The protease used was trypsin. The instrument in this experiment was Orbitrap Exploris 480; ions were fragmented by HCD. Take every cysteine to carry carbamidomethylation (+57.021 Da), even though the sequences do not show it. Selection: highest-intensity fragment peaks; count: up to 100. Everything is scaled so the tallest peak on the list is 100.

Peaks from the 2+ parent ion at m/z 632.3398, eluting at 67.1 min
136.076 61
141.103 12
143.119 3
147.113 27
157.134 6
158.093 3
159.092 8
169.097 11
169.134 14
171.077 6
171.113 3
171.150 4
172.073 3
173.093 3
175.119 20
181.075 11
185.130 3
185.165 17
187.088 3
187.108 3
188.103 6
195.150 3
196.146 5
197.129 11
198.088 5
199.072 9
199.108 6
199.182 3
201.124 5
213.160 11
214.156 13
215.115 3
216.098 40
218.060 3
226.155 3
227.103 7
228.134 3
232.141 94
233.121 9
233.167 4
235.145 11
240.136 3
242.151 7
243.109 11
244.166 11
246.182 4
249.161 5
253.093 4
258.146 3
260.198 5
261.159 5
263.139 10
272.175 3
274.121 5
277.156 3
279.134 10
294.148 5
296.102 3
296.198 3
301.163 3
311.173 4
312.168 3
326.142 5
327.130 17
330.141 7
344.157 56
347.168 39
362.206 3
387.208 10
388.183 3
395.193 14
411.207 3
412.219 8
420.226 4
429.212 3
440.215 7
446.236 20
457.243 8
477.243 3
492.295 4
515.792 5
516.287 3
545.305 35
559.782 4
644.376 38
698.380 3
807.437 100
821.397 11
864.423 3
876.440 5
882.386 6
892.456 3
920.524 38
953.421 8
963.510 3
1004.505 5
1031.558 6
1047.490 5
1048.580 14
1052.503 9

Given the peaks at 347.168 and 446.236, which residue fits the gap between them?
Between the peaks lies a gap of 99.068, matching valine (V), for which the residue mass is 99.068.

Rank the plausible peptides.
TNQIYVVVN(deam)GR
Conf.: very strong

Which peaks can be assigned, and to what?
Y immonium (136.076), y_1-NH3 (158.093), y_1 (175.119), a_2 (188.103), b_2-H2O (198.088), b_2-NH3 (199.072), internal-QI-CO (214.156), y_2-NH3 (215.115), b_2 (216.098), y_2 (232.141), internal-YV-CO (235.145), internal-QI (242.151), internal-NQ (243.109), internal-IY-CO (249.161), internal-YV (263.139), internal-IY (277.156), b_3-NH3 (327.130), y_3-NH3 (330.141), b_3 (344.157), y_3 (347.168), internal-YVV (362.206), y_4-NH3 (429.212), b_4-NH3 (440.215), y_4 (446.236), b_4 (457.243), y_5 (545.305), y_6 (644.376), y_7 (807.437), y_8 (920.524), y_9-NH3 (1031.558), y_9 (1048.580)

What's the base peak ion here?
m/z 807.437 corresponds to y_7, i.e. the last 7 residues (YVVVNGR), charge 1+.

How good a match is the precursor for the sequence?
Error in ppm: +2.5 (calculated m/z 632.3382).